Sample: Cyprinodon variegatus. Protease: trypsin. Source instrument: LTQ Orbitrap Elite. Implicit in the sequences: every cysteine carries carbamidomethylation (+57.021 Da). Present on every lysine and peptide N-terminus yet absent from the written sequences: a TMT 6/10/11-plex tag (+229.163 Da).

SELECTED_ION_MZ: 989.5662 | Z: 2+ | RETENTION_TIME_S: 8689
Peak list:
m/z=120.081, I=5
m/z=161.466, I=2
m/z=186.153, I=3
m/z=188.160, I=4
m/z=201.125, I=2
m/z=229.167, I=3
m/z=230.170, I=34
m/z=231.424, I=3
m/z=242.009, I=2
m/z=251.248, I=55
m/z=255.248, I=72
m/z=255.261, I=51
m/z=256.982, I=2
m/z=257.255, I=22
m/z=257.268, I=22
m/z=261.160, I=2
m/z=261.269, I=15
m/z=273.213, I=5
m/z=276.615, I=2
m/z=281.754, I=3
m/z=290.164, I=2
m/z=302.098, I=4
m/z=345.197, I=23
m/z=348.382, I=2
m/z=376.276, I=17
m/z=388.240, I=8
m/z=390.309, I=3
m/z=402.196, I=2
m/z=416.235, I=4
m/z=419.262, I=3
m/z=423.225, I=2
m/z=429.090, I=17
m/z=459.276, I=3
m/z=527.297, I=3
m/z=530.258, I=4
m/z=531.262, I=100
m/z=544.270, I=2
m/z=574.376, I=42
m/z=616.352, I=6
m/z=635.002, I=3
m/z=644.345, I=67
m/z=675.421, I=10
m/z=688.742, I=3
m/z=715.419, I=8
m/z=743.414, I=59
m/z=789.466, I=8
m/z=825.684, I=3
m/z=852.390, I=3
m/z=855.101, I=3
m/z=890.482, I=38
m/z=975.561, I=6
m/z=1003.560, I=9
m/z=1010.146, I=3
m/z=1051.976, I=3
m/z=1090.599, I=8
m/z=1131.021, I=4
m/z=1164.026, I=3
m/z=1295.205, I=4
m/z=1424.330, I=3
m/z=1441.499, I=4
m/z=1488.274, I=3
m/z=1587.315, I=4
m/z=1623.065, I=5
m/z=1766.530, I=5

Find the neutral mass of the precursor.
M = (m/z − 1.00728) × 2 = 1977.118 Da.

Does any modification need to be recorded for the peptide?
The answer is no.

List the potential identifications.
DADLVFISVNTPTK
Estimated confidence: 99%

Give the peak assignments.
120.081	imm F
201.125	int(IS)
230.170	cleaved tag
261.160	int(FI)
345.197	b1
376.276	y1
388.240	a2
402.196	int(SVNT)
416.235	b2
531.262	b3
574.376	y3
616.352	a4
644.345	b4
675.421	y4
715.419	a5
743.414	b5
789.466	y5
890.482	b6
975.561	y7
1003.560	b7
1090.599	b8